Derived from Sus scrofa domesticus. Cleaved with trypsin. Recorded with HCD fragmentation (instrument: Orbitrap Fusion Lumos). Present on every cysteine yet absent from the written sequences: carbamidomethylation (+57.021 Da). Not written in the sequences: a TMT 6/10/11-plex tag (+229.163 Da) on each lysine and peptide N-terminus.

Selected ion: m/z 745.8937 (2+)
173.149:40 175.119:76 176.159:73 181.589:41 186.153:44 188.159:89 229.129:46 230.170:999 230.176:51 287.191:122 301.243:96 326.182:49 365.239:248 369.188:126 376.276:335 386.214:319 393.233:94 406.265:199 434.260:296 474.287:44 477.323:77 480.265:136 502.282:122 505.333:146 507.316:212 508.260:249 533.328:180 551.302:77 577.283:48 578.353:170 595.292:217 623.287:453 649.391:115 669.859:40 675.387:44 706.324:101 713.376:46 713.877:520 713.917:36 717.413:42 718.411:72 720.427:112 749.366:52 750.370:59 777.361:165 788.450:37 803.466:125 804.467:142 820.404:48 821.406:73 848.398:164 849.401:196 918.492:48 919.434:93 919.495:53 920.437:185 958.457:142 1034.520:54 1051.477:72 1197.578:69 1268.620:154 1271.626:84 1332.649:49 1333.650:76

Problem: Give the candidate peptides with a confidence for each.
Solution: GFVPSATSEPGGR (high)

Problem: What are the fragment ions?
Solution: y1 = 175.119, intact tag = 230.170, b1 = 287.191, y4-17 = 369.188, y4 = 386.214, a2 = 406.265, b2 = 434.260, a3 = 505.333, b3 = 533.328, b5 = 717.413, b6 = 788.450, y10 = 958.457
Likely co-fragmented peptide: YDDM[Oxidation]AAAMK/2 at m/z 745.38, with y1 = 376.276, y2 = 507.316, b2 = 508.260, y3 = 578.353, b3 = 623.287, y4 = 649.391, y5 = 720.427